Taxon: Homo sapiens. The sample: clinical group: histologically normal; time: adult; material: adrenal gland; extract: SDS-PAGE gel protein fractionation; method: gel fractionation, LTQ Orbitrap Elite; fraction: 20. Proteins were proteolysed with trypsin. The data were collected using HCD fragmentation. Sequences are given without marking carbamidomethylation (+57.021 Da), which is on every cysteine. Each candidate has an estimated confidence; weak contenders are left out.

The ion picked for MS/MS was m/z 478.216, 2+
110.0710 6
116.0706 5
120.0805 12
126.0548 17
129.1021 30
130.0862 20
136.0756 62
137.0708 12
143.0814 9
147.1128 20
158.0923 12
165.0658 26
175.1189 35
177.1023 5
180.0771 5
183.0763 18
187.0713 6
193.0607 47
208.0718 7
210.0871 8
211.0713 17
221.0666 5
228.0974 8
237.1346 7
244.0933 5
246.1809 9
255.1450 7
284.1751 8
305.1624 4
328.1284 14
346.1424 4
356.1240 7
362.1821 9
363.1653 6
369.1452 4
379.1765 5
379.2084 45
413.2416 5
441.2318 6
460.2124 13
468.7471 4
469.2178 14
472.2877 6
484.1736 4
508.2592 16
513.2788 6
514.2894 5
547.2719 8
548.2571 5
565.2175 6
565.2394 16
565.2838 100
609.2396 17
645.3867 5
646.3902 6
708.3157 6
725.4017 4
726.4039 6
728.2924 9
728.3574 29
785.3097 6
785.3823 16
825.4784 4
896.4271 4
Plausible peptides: {"[+42.0106]-QGYGEGFR": 0.99}
PTMs: acetylation on the N-terminus | Elemental formula: C42H58N12O14 | Explained intensity: 30% | Cleavages seen: 3 of 7 | Order not fixed by the main ion series: Q1-G2, Y3-E5, G6-F7
Ion assignments:
120.0805: Imm-F
136.0756: Imm-Y
143.0814: a1
158.0923: y1-NH3
175.1189: y1
187.0713: internal GE
210.0871: b2-H2O
211.0713: b2-NH3
228.0974: b2
244.0933: internal GEG
305.1624: y2-NH3
362.1821: y3-NH3
363.1653: a3
379.2084: y3
469.2178: parent-H2O++